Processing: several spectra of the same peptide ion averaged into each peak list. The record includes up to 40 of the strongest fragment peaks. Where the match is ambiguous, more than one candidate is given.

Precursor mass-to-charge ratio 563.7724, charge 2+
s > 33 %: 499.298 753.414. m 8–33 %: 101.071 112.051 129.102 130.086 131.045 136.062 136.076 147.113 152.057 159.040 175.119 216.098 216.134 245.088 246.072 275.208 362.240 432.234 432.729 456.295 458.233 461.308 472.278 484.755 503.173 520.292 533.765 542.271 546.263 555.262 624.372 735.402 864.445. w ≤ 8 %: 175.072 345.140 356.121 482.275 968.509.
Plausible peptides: {"[Carbamyl]-DSQEYVSKK": 0.99}
Mods: carbamylation on the N-terminus; Chemical formula: C47H75N13O19; Calculated mass: 1125.5302 Da; Matched intensity: 58%; Organism: Escherichia coli
Annotation: 101.071 [Q immonium]; 129.102 [y1-H2O+]; 130.086 [y1-NH3+]; 131.045 [a1+]; 136.076 [Y immonium]; 147.113 [y1+]; 159.040 [b1+]; 216.098 [internal SQ]; 216.134 [internal SK]; 246.072 [b2+]; 275.208 [y2+]; 345.140 [internal SQE]; 356.121 [b3-H2O+]; 362.240 [y3+]; 432.234 [y7-H2O++]; 432.729 [y7-NH3++]; 461.308 [y4+]; 484.755 [y8++]; 503.173 [b4+]; 555.262 [precursor-NH3++]; 624.372 [y5+]; 735.402 [y6-H2O+]; 753.414 [y6+]; 864.445 [y7-NH3+]; 968.509 [y8+]

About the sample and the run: Derived from Escherichia coli. MS2 fragmentation method: HCD.